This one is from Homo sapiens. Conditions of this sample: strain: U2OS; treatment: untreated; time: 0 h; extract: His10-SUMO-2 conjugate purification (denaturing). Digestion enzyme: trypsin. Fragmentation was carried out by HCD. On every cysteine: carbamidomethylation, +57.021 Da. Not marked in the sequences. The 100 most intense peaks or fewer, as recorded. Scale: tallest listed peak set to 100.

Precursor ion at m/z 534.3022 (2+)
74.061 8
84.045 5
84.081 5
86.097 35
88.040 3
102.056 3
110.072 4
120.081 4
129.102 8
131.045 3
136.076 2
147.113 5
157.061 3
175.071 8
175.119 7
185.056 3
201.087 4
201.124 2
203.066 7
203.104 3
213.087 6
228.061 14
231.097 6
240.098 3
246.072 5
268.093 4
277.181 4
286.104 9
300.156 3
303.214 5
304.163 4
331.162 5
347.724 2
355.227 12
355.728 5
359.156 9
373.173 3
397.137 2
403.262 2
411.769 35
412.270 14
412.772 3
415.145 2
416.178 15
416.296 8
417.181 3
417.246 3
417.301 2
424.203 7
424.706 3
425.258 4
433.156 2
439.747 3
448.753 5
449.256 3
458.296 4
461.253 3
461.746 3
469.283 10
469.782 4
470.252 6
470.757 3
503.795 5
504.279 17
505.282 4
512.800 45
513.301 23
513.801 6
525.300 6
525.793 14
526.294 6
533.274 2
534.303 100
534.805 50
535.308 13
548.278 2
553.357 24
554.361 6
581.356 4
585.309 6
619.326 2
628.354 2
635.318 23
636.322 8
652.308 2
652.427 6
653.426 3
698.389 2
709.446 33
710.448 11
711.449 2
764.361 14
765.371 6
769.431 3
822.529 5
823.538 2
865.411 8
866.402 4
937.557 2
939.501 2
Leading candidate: (carb)-SDLGVHLRK
ID confidence: confident, 99%
Runners-up: nothing close
Mods: carbamylation on the N-terminus; Formula: C45H78N16O14; Calculated monoisotopic mass: 1066.5883 Da; Error: +1.4 ppm; Matched intensity: 60%; Backbone bonds with an ion: 8 of 8; Source protein: Transcriptional repressor CTCF (CTCF, P49711); Position in protein: 450-458; Observed mass: 1066.590 Da; Order not shown by the fragments: none
Peak annotations: {"84.081": "imm K-NH3", "86.097": "imm L/I", "88.040": "imm D", "110.072": "imm H", "129.102": "y1-H2O", "131.045": "b1", "147.113": "y1", "228.061": "b2-H2O", "246.072": "b2", "277.181": "y4²⁺", "303.214": "y2", "331.162": "a3", "355.227": "y6²⁺", "355.728": "y6²⁺ isotope", "359.156": "b3", "411.769": "y7²⁺", "412.270": "y7²⁺ isotope", "412.772": "y7²⁺ 2nd isotope", "416.178": "b4", "416.296": "y3", "417.181": "b4 isotope", "417.301": "y3 isotope", "461.253": "b8²⁺", "469.283": "y8²⁺", "469.782": "y8²⁺ isotope", "525.300": "precursor-H2O²⁺", "525.793": "precursor-NH3²⁺", "526.294": "precursor-NH3²⁺ isotope", "534.303": "precursor²⁺", "534.805": "precursor²⁺ isotope", "535.308": "precursor²⁺ 2nd isotope", "553.357": "y4", "554.361": "y4 isotope", "652.308": "b6", "652.427": "y5", "653.426": "y5 isotope", "709.446": "y6", "710.448": "y6 isotope", "711.449": "y6 2nd isotope", "822.529": "y7", "823.538": "y7 isotope", "937.557": "y8"}